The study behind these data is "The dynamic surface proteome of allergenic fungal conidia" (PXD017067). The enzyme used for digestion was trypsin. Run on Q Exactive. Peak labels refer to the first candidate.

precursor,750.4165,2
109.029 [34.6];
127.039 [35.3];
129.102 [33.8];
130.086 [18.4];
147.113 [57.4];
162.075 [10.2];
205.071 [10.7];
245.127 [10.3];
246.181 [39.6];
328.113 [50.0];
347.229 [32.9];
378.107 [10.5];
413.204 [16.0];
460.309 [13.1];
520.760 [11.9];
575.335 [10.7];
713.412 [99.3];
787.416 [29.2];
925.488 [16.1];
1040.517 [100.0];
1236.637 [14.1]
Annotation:
mz,ion
147.113,y1 +K
246.181,y2 +V
347.229,y3 +T
460.309,y4 +I
575.335,y5 +D
787.416,y7 +PD
713.412,b6
925.488,b8 +PD
1040.517,b9 +D
520.760,b9++
129.102,y1-H2O
130.086,y1-NH3
1236.637,b11-H2O
245.127,FP internal
328.113,PDD internal
Plausible peptides:
1. NVRFPVPDDITVK (confidence 0.99)
Error: +2.7 ppm
Explained intensity: 82%
Cleavages seen: 6 of 12
Order taken from the database: N1-V6, P7-D8